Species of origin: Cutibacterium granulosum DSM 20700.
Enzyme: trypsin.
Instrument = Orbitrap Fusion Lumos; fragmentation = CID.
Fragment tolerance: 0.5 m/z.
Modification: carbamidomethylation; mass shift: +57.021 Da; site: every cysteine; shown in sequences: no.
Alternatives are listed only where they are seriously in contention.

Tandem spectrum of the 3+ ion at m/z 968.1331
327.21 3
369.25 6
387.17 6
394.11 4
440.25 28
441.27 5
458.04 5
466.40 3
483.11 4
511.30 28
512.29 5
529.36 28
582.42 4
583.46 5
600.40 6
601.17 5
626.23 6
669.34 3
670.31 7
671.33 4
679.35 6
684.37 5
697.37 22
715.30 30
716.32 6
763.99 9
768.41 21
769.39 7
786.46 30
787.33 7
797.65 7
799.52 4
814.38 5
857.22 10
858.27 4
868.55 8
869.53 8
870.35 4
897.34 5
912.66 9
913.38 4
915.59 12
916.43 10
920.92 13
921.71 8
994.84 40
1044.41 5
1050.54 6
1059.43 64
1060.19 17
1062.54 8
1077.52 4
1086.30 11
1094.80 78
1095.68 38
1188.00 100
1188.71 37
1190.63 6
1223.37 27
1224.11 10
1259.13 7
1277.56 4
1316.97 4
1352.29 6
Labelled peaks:
* 583.46 = y5
* 684.37 = y6
* 797.65 = y7
* 868.55 = y8
* 763.99 = y16++
* 857.22 = y18++
* 920.92 = y19++
* 994.84 = y20++
* 1059.43 = y21++
* 1094.80 = y22++
* 1188.00 = y23++
* 1223.37 = y24++
* 387.17 = b4
* 529.36 = b6
* 715.30 = b7
* 786.46 = b8
* 915.59 = b9
* 1062.54 = b10
* 1190.63 = b11
* 1277.56 = b12
* 369.25 = b4-H2O
* 440.25 = b5-H2O
* 511.30 = b6-H2O
* 697.37 = b7-H2O
* 768.41 = b8-H2O
* 441.27 = b5-H2O isotope
* 512.29 = b6-H2O isotope
* 716.32 = b7 isotope
* 769.39 = b8-H2O isotope
* 787.33 = b8 isotope
Best candidate: SLADAAWAEFQSVEAAGGMAAALTGDHVR (very strong)
Theoretical neutral mass: 2901.3716 Da; Precursor error: +2.0 ppm; Explained intensity: 70%; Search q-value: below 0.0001; Residues the ladder does not order: S1-D4, E14-A21, G25-R29